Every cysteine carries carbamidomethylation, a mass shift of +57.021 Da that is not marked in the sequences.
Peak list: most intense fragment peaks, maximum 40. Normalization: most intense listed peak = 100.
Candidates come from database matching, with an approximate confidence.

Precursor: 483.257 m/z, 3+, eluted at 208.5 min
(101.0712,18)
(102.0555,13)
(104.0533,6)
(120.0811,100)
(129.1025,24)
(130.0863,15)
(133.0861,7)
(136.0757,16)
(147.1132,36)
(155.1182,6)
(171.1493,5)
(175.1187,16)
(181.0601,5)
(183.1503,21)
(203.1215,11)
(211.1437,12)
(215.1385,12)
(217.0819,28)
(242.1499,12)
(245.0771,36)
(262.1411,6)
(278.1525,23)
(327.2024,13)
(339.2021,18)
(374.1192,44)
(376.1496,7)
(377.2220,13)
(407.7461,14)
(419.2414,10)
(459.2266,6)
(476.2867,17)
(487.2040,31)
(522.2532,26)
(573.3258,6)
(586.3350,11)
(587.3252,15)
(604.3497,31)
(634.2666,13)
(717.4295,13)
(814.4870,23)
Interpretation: DEELFPLQVVMK 99%
Modifications: none
Formula: C66H106N14O20S
Monoisotopic mass: 1446.7429 Da
Intensity explained: 80%
Bonds covered: 10 of 11
Protein: WASH complex subunit 4 (WASHC4, Q2M389)
Taxon: Homo sapiens
Fragment matches:
* 120.08 = immonium F
* 374.12 = b3
* 245.08 = b2
* 147.11 = y1
* 604.35 = y5
* 487.20 = b4
* 217.08 = a2
* 129.10 = y1-H2O
* 278.15 = y2
* 814.49 = y7
* 183.15 = int. PL-CO
* 339.20 = int. PLQ
* 101.07 = immonium Q
* 476.29 = y4
* 130.09 = y1-NH3
* 587.33 = y5-NH3
* 407.75 = y7++
* 377.22 = y3
* 634.27 = b5
* 327.20 = int. QVV
* 102.06 = immonium E
* 717.43 = y6
* 211.14 = int. PL
* 242.15 = int. LQ
* 104.05 = immonium M

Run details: Organism of origin: Homo sapiens. Digestion was done with trypsin. Peptides were fragmented with HCD.